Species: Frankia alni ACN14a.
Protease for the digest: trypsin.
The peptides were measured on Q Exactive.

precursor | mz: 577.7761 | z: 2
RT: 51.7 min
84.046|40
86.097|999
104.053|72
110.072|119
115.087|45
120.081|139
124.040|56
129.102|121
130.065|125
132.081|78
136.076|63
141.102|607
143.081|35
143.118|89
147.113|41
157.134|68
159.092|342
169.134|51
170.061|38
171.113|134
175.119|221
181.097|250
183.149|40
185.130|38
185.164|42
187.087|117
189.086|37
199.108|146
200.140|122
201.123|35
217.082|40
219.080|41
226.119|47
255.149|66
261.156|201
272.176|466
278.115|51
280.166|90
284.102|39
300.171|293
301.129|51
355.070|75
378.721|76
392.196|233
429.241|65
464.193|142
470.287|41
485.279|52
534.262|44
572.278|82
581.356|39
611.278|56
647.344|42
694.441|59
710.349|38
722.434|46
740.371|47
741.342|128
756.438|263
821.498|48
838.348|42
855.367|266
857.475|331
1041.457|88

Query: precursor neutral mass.
1153.538 Da [(m/z − 1.00728) × 2].

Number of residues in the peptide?
9 residues in total.

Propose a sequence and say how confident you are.
IWNYWMGGK 0.99

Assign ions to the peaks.
imm(L/I) (86.097), imm(M) (104.053), y1-H2O (129.102), imm(Y) (136.076), y1 (147.113), imm(W) (159.092), y3 (261.156), a2 (272.176), internal-NY (278.115), b2 (300.171), internal-WN (301.129), y4 (392.196), internal-WNY (464.193), y6 (741.342), y7-NH3 (838.348), y8 (1041.457)

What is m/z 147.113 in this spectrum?
Identity of m/z 147.113: y1 - the last residue (K), charge 1+.

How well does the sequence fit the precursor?
Calculation gives m/z 577.7762, hence an error of -0.2 ppm.

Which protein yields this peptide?
S-adenosyl methyltransferase (FRAAL5458, Q0REL7), residues 16 to 24.

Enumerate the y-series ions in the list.
y1, y3, y4, y6 and y8.